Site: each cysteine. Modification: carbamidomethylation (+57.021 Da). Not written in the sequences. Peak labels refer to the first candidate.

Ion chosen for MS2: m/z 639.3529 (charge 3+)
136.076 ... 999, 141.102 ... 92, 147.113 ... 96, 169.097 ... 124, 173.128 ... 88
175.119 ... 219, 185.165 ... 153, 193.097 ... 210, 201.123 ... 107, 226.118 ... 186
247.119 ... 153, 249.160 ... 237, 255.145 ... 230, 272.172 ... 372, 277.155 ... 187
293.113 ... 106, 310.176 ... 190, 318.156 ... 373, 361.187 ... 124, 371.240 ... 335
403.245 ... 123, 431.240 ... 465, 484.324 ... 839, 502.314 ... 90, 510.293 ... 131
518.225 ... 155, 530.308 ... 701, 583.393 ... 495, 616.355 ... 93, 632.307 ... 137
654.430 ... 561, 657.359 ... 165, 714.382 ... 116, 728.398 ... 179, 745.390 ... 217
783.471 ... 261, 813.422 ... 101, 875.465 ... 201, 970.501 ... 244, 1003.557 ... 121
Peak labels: y1 +R (175.119) | y2 +P (272.172) | y3 +V (371.240) | y4 +I (484.324) | y5 +V (583.393) | y6 +A (654.430) | y7 +E (783.471) | y9 +GY (1003.557) | b6 (632.307) | b7 +L (745.390) | b10 +PAG (970.501) | y2-NH3 (255.145) | int(PA-CO) (141.102) | int(PA) (169.097) | int(PAG) (226.118) | int(YE) (293.113) | int(PAGYE) (518.225) | imm(Y) (136.076)
Proposed sequence: LGVSM[Oxidation]QLPAGYEAVIVPR 99%
Modified residues: oxidation on M5; Precursor mass error: +6.9 ppm; Intensity explained: 57%; Bond coverage: 11 of 17; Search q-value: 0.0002; Protein match: dUTP diphosphatase (dut, C7GGC8); Position in protein: 48-65; Species: Roseburia intestinalis; Measured neutral mass: 1915.037 Da

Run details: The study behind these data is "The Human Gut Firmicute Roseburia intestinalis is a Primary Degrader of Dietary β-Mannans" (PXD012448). The sample was taken from Roseburia intestinalis L1-82. Experimental condition: strain: L1-82; genome: PRJNA30005; medium: YCFA with 0.5% acetylated galactoglucomannan; time: mid-exponential phase. The sample was digested using trypsin. The fragmentation method was HCD, and the measurements were made on Q Exactive.